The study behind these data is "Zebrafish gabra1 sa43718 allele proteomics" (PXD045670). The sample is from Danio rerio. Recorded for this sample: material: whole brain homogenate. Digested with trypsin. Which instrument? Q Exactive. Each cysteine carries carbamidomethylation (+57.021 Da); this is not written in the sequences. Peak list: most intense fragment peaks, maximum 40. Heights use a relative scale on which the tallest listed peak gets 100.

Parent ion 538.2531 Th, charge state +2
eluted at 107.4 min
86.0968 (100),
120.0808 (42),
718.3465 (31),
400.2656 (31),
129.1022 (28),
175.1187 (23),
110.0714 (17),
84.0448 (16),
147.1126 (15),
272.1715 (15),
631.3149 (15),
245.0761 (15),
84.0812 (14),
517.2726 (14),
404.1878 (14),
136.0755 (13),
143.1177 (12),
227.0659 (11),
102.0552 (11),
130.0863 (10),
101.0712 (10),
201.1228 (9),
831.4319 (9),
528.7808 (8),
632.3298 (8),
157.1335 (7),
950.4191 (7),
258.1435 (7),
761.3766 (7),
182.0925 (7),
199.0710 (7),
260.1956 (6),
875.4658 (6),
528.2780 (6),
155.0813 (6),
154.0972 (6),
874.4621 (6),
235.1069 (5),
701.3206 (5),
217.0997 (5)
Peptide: EDLSNLNDR
Probability correct: 99%
Runners-up: none in contention
Monoisotopic mass: 1074.4942 Da
Matched intensity: 47%
Neutral mass: 1074.492 Da
Order taken from the database: E1-D2, N7-D8
Explained peaks: 84.04 = imm E-18; 86.10 = imm L/I; 102.06 = a1; 175.12 = y1; 201.12 = internal-LS; 227.07 = b2-18; 245.08 = b2; 404.19 = y3; 517.27 = y4; 631.31 = y5; 701.32 = y6-17; 718.35 = y6; 831.43 = y7